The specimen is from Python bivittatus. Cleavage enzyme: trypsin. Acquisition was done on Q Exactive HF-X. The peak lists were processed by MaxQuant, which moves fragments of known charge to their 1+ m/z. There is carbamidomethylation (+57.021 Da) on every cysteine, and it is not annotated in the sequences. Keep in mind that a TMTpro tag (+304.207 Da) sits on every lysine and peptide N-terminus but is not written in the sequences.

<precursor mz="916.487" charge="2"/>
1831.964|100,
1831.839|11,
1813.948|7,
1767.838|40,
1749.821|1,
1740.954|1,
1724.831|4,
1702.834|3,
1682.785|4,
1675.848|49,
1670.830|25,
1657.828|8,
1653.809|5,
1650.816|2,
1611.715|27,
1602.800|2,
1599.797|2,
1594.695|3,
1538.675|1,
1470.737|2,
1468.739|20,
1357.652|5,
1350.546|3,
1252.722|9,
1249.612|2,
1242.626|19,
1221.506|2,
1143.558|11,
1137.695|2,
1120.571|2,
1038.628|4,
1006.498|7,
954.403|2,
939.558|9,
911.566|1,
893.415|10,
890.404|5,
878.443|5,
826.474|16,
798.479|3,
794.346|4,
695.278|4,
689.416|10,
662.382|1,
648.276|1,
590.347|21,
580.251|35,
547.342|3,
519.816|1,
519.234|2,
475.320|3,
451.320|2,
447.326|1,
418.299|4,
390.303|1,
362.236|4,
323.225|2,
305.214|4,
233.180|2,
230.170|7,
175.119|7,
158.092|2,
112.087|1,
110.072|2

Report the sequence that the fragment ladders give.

A neutral mass of 1830.959 Da follows from the precursor at m/z 916.487 with charge 2+.

y ladder from the C-terminus, baseline water + proton = 19.018:
y1 175.119: +156.101 = R
y 580.251: +405.132 = a gap (residues unknown)
y 695.278: +115.027 = D
y 794.346: +99.068 = V
y 893.415: +99.069 = V
y 1006.498: +113.083 = L/I
y 1143.558: +137.060 = H
y 1242.626: +99.068 = V
y 1357.652: +115.026 = D
y 1470.737: +113.085 = L/I
From the end of the y ladder to the whole peptide (MH+): 361.23 = G with the terminal +304.21

With a proton (1.007) as the starting point, the b ladder from the N-terminus reads:
b1 362.236: +361.229 = G with the terminal +304.21
b2 475.320: +113.084 = L/I
b3 590.347: +115.027 = D
b4 689.416: +99.069 = V
b5 826.474: +137.058 = H
b6 939.558: +113.084 = L/I
b7 1038.628: +99.070 = V
b8 1137.695: +99.067 = V
b9 1252.722: +115.027 = D

Result: GLDVHLVVD[405.132 Da]R, incomplete where a mass is shown. L stands for leucine or isoleucine, which have the same mass.

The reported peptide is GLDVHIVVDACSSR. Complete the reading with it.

405.132 = AC[Carbamidomethyl]SS (calculated 405.132)
Its calculated mass is 1830.958 Da, and the precursor gives 1830.959.

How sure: high, 99%
Fragment annotation: 110.072: H immonium | 112.087: R-NH3 immonium | 158.092: y1-NH3 | 175.119: y1 | 305.214: cleaved tag | 362.236: b1 | 447.326: a2 | 475.320: b2 | 519.816: b7^2 | 580.251: y5 | 590.347: b3 | 662.382: b10^2 | 689.416: b4 | 695.278: y6 | 794.346: y7 | 798.479: a5 | 826.474: b5 | 893.415: y8 | 911.566: a6 | 939.558: b6 | 1006.498: y9 | 1038.628: b7 | 1137.695: b8 | 1143.558: y10 | 1242.626: y11 | 1252.722: b9 | 1357.652: y12 | 1470.737: y13 | 1831.964: prec